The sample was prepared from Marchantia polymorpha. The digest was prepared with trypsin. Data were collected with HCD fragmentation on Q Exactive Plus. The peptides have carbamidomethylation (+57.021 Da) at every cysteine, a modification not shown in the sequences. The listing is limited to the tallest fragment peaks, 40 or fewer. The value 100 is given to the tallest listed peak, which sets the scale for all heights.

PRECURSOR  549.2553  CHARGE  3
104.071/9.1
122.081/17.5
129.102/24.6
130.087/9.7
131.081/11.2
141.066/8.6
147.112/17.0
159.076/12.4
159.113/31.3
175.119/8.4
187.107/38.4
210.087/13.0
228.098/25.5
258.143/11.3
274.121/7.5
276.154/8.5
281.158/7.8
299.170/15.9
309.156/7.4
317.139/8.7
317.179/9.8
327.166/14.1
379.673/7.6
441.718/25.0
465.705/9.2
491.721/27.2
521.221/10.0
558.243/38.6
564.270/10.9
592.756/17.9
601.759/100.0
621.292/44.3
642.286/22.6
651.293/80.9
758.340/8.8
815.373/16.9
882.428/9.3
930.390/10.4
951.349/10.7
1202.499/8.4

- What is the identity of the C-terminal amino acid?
  R, arginine.

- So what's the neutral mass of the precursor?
  First m/z − 1.00728, then × 3: 1644.744 Da.

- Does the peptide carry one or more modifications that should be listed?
  No, none.

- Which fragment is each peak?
  175.119 is y1 +R, 564.270 is y6, 621.292 is y7 +G, 758.340 is y8 +H, 379.673 is y8^2, 815.373 is y9 +G, 930.390 is y10 +D, 465.705 is y10^2, 558.243 is y12^2 +GQ, 1202.499 is y13 +S, 601.759 is y13^2, 651.293 is y14^2 +V, 159.076 is b2 +GT, 521.221 is y11-NH3^2, 592.756 is y13-H2O^2, 642.286 is y14-H2O^2, 141.066 is b2-H2O, 228.098 is b3-H2O, 327.166 is b4-H2O, 131.081 is a2, 159.113 is internal SV-CO, 187.107 is internal SV

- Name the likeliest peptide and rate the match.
  1) GTSVVSGQDGHGGTGSSR (very high)